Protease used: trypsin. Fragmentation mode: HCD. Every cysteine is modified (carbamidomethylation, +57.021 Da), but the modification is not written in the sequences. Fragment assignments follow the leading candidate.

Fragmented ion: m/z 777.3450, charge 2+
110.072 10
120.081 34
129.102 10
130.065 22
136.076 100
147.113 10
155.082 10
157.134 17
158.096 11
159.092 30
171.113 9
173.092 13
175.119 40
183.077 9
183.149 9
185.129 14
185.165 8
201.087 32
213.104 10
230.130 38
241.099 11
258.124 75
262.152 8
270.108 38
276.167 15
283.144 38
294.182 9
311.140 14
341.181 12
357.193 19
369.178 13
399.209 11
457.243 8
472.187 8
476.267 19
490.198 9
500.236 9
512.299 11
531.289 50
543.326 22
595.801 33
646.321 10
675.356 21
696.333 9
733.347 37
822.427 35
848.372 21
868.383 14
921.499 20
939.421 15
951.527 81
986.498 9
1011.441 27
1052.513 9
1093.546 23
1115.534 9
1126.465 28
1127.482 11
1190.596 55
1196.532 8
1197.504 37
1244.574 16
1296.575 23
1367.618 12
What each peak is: 175.119 y1 +R | 531.289 y5 | 646.321 y6 +N(deam) | 733.347 y7 +S | 848.372 y8 +D | 1011.441 y9 +Y | 1126.465 y10 +D | 1197.504 y11 +A | 1296.575 y12 +V | 1367.618 y13 +A | 258.124 b2 +WA | 357.193 b3 +V | 457.243 y4-NH3 | 230.130 a2 | 136.076 immonium Y | 159.092 immonium W
What it could be:
1. WAVADYDSN(deam)GALDR	very high
PTMs: deamidation on N9
Chemical formula: C67H96N18O25
Error: -2.5 ppm
Intensity explained: 40%
Stretches of unproven order: G10-D13